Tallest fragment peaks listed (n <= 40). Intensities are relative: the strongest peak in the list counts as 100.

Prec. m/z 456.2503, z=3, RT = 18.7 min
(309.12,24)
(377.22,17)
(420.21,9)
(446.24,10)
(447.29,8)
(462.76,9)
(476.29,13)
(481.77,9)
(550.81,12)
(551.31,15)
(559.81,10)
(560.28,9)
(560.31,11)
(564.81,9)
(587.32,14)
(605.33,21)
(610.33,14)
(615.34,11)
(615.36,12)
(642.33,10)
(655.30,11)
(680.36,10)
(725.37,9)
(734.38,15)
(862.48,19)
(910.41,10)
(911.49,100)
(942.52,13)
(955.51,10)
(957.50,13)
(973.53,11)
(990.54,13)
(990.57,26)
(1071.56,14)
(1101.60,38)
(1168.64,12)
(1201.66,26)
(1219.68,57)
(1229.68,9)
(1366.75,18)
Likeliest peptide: FTQKKEEVVMK, probability 99%
Modifications: none
Formula: C61H103N15O18S
Mass error: -2.6 ppm
Explained intensity: 55%
Protein: Superoxide dismutase family protein (D1631_03185, A0A3M7TDQ3)
Protein positions: 41-51
Species: Chryseobacterium nematophagum
Order not shown by the fragments: V9-K11
Peak labels:
y3: 377.22
b7++: 446.24
y4: 476.29
y9-H2O++: 550.81
y9-H2O++ isotope: 551.31
y9++: 559.81
y9++ isotope: 560.31
y5-H2O: 587.32
y5: 605.33
y10++: 610.33
b5-H2O: 615.36
y6: 734.38
y7: 862.48
y8-NH3: 973.53
b8: 990.54
y8: 990.57
y9-NH3: 1101.60
y10-H2O: 1201.66
y10: 1219.68
precursor: 1366.75

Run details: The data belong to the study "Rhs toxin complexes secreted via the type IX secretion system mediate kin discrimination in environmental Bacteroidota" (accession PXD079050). Sample origin: Chryseobacterium nematophagum. Conditions of this sample: material: culture supernatant (secreted proteins); time: overnight culture; extract: TCA precipitation. The peptides come from proteins digested with trypsin. Mass spectrometer: timsTOF HT.